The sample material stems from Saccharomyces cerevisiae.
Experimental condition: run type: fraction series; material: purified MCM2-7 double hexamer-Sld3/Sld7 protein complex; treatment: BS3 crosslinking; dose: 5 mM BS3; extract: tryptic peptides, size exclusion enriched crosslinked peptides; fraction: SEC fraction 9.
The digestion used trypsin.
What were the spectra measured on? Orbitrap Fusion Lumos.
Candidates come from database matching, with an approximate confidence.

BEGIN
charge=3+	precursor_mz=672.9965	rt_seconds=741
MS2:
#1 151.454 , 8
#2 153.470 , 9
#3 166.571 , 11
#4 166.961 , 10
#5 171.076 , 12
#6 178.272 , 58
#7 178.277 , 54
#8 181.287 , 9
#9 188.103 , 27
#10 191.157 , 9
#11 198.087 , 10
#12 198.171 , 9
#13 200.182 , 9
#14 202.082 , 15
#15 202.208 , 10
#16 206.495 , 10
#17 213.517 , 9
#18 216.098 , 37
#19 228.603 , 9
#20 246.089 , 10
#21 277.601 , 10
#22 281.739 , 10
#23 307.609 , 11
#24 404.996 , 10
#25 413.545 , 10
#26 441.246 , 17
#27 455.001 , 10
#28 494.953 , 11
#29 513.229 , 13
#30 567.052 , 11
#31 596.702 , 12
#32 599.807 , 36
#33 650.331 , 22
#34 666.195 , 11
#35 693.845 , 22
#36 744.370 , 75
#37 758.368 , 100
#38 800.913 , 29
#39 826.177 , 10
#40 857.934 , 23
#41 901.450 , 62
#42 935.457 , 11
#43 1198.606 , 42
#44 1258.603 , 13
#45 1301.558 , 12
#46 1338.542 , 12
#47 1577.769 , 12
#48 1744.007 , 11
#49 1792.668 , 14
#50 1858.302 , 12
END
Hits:
- NTSNITSTPTNKPPENSSK (probable)
PTMs: none
Mass error: -4.1 ppm
Precursor neutral mass: 2015.968 Da
Matched peaks: 758.368 -> y7 | 744.370 -> y14 2+ | 901.450 -> y17 2+ | 1198.606 -> y11 | 216.098 -> b2 | 599.807 -> y11 2+ | 800.913 -> y15 2+ | 188.103 -> a2 | 857.934 -> y16 2+ | 650.331 -> y12 2+ | 693.845 -> y13 2+ | 441.246 -> int. PTNK | 202.082 -> int. SN | 513.229 -> b5-NH3 | 198.087 -> b2-H2O